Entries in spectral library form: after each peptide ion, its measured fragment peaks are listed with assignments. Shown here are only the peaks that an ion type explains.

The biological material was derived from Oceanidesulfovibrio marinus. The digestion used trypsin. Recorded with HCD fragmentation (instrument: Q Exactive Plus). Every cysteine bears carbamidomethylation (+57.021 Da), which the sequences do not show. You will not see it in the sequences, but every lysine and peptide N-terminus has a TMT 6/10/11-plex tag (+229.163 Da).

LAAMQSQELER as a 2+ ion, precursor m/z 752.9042
#1 m/z: 1330.6809, intensity: 0.158, ann: b10
#2 m/z: 1201.6481, intensity: 0.081, ann: b9
#3 m/z: 1162.5509, intensity: 0.536, ann: y10
#4 m/z: 1091.5134, intensity: 0.239, ann: y9
#5 m/z: 1088.5605, intensity: 0.221, ann: b8
#6 m/z: 1020.4752, intensity: 0.157, ann: y8
#7 m/z: 959.5190, intensity: 0.080, ann: b7
#8 m/z: 889.4365, intensity: 0.129, ann: y7
#9 m/z: 831.4608, intensity: 0.080, ann: b6
#10 m/z: 761.3797, intensity: 0.125, ann: y6
#11 m/z: 744.4277, intensity: 0.235, ann: b5
#12 m/z: 743.8997, intensity: 0.163, ann: precursor-H2O²⁺
#13 m/z: 674.3456, intensity: 0.044, ann: y5
#14 m/z: 616.3680, intensity: 0.223, ann: b4
#15 m/z: 546.2877, intensity: 0.057, ann: y4
#16 m/z: 485.3277, intensity: 0.375, ann: b3
#17 m/z: 457.3327, intensity: 0.043, ann: a3
#18 m/z: 417.2449, intensity: 0.255, ann: y3
#19 m/z: 414.2906, intensity: 0.403, ann: b2
#20 m/z: 400.2184, intensity: 0.087, ann: y3-NH3
#21 m/z: 386.2945, intensity: 0.065, ann: a2
#22 m/z: 345.1393, intensity: 0.043, ann: int SQE
#23 m/z: 343.2534, intensity: 0.697, ann: b1
#24 m/z: 315.2586, intensity: 0.370, ann: a1
#25 m/z: 304.1613, intensity: 0.061, ann: y2
#26 m/z: 287.1346, intensity: 0.108, ann: y2-NH3
#27 m/z: 243.1338, intensity: 0.057, ann: int EL
#28 m/z: 230.1699, intensity: 1.000, ann: intact tag
#29 m/z: 216.0977, intensity: 0.047, ann: int QS
#30 m/z: 175.1187, intensity: 0.996, ann: y1
#31 m/z: 158.0921, intensity: 0.078, ann: y1-NH3
#32 m/z: 157.1083, intensity: 0.051, ann: y1-H2O
#33 m/z: 112.0871, intensity: 0.072, ann: Imm-R-NH3
#34 m/z: 101.0713, intensity: 0.042, ann: Imm-Q
How sure: near certain

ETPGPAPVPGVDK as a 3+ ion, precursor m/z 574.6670
#1 m/z: 978.5451, intensity: 0.159, ann: b8
#2 m/z: 950.5498, intensity: 0.124, ann: a8
#3 m/z: 940.5659, intensity: 0.042, ann: y7
#4 m/z: 879.4744, intensity: 0.041, ann: b7
#5 m/z: 843.5155, intensity: 0.028, ann: y6
#6 m/z: 782.4236, intensity: 0.688, ann: b6
#7 m/z: 754.4291, intensity: 0.160, ann: a6
#8 m/z: 744.4445, intensity: 0.825, ann: y5
#9 m/z: 711.3895, intensity: 0.024, ann: b5
#10 m/z: 647.3915, intensity: 0.346, ann: y4
#11 m/z: 614.3337, intensity: 0.444, ann: b4
#12 m/z: 590.3702, intensity: 0.141, ann: y3
#13 m/z: 519.2921, intensity: 0.023, ann: int PGPAPV
#14 m/z: 491.3015, intensity: 0.341, ann: y2
#15 m/z: 460.2594, intensity: 0.208, ann: b2
#16 m/z: 442.2478, intensity: 0.044, ann: b2-H2O
#17 m/z: 432.2646, intensity: 0.019, ann: a2
#18 m/z: 376.2749, intensity: 0.456, ann: y1
#19 m/z: 372.7255, intensity: 1.000, ann: y5²⁺
#20 m/z: 369.1756, intensity: 0.058, ann: int PGVD
#21 m/z: 359.2117, intensity: 0.062, ann: b1
#22 m/z: 323.1706, intensity: 0.048, ann: int PGPA
#23 m/z: 254.1493, intensity: 0.087, ann: int VPG
#24 m/z: 230.1698, intensity: 0.217, ann: intact tag
#25 m/z: 197.1282, intensity: 0.104, ann: int PV
#26 m/z: 169.1333, intensity: 0.321, ann: int PV-CO
#27 m/z: 169.0966, intensity: 0.021, ann: int PA
#28 m/z: 155.0812, intensity: 0.302, ann: int PG
How sure: near certain

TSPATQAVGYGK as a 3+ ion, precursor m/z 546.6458
#1 m/z: 1042.5773, intensity: 0.036, ann: b9
#2 m/z: 886.4822, intensity: 0.207, ann: b7
#3 m/z: 823.4867, intensity: 0.064, ann: y6
#4 m/z: 815.4450, intensity: 0.150, ann: b6
#5 m/z: 752.4506, intensity: 0.185, ann: y5
#6 m/z: 687.3864, intensity: 0.150, ann: b5
#7 m/z: 669.3768, intensity: 0.130, ann: b5-H2O
#8 m/z: 653.3815, intensity: 1.000, ann: y4
#9 m/z: 596.3600, intensity: 0.326, ann: y3
#10 m/z: 586.3393, intensity: 0.463, ann: b4
#11 m/z: 433.2967, intensity: 0.714, ann: y2
#12 m/z: 418.2494, intensity: 0.155, ann: b2
#13 m/z: 376.2753, intensity: 0.187, ann: y1
#14 m/z: 298.6826, intensity: 0.043, ann: y3²⁺
#15 m/z: 230.1700, intensity: 0.293, ann: intact tag
#16 m/z: 230.1133, intensity: 0.152, ann: int TQ
#17 m/z: 212.1027, intensity: 0.155, ann: int TQ-H2O
#18 m/z: 200.1030, intensity: 0.042, ann: int QA
#19 m/z: 171.1119, intensity: 0.035, ann: int AV
#20 m/z: 143.1178, intensity: 0.052, ann: int AV-CO
#21 m/z: 136.0756, intensity: 0.293, ann: Imm-Y
#22 m/z: 101.0713, intensity: 0.162, ann: Imm-Q
How sure: near certain